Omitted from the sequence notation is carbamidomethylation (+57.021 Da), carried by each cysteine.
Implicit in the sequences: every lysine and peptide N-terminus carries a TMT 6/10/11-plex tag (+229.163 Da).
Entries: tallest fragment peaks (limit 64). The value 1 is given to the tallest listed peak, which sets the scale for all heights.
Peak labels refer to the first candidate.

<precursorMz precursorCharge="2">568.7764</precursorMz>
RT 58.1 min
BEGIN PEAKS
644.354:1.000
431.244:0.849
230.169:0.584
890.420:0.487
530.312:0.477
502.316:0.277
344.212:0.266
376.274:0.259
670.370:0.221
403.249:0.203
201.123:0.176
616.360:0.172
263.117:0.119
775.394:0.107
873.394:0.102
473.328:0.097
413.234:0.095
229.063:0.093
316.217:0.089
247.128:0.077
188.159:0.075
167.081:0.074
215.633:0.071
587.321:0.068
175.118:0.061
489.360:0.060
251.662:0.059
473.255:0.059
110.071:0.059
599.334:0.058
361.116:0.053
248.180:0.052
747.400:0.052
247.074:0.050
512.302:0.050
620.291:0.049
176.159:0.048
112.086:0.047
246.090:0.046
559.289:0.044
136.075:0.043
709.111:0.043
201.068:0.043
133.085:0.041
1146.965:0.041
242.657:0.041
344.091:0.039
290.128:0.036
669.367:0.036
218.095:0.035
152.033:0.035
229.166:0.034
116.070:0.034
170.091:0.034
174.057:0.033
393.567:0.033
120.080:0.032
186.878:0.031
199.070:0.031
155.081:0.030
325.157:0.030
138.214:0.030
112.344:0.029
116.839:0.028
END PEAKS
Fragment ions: y2 +LD at 247.128, b1 +N at 344.212, b2 +S at 431.244, b3 +V at 530.312, b4 +N at 644.354, b5 +M at 775.394, b6 +D at 890.420, b2-H2O at 413.234, b3-H2O at 512.302, b6-NH3 at 873.394, a1 at 316.217, a2 at 403.249, a3 at 502.316, a4 at 616.360, a5 at 747.400, int(NM-CO) at 218.095, int(NM) at 246.090, int(MD) at 247.074, int(NMD) at 361.116, whole tag at 230.169
Suggested sequence: NSVNMDLD 0.99
PTMs: only the fixed ones | Calculated mass: 1135.5382 Da | Precursor mass error: +0.0 ppm | Intensity explained: 66% | Backbone bonds with an ion: 6 of 7 | Taxon: Homo sapiens | Observed mass: 1135.538 Da

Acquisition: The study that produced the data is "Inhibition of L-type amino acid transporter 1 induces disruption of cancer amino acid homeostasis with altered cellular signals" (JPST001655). Organism of origin: Homo sapiens. Sample details: material: biliary tract cancer cells; strain: KKU-055; time: 30 min; extract: Fe(III)-IMAC phosphopeptide enrichment. Protein cleavage by trypsin. The instrument was Q Exactive.